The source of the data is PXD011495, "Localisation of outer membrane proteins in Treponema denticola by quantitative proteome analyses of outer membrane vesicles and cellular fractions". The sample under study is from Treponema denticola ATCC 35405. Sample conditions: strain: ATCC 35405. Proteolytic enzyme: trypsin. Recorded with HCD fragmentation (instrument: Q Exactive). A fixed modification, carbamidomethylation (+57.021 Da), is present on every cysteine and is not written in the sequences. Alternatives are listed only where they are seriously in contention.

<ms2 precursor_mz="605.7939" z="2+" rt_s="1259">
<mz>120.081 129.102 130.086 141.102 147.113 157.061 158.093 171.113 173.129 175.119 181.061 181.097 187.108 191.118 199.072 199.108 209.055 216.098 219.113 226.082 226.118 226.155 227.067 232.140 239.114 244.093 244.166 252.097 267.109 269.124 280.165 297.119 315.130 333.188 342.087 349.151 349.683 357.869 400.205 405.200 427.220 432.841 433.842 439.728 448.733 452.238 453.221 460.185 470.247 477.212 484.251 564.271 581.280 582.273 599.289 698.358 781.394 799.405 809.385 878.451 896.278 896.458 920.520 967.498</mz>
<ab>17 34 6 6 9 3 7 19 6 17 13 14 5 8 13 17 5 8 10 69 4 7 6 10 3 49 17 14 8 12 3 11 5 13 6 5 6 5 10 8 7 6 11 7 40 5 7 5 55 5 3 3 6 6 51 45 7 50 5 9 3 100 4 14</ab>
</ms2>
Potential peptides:
- ENAPTVEHTGR (confident)
PTMs: none
Theoretical neutral mass: 1209.5738 Da
Error: -0.5 ppm
Share of listed intensity explained: 72%
From protein: Penicillin-binding protein (TDE_1314, Q73N42)
Protein positions: 543-553
Peak identities: {"158.093": "y1-NH3", "171.113": "int PT-CO", "175.119": "y1", "181.097": "int PT-H2O", "199.108": "int PT", "216.098": "a2", "226.082": "b2-H2O", "227.067": "b2-NH3", "232.140": "y2", "239.114": "int HT", "244.093": "b2", "267.109": "int EH", "297.119": "b3-H2O", "315.130": "b3", "333.188": "y3", "349.683": "y6 2+", "400.205": "y7 2+", "427.220": "int PTVE", "439.728": "y8-H2O 2+", "448.733": "y8 2+", "452.238": "y4-H2O", "453.221": "y4-NH3", "470.247": "y4", "484.251": "y9 2+", "581.280": "y5-H2O", "599.289": "y5", "698.358": "y6", "781.394": "y7-H2O", "799.405": "y7", "878.451": "y8-H2O", "896.458": "y8", "967.498": "y9"}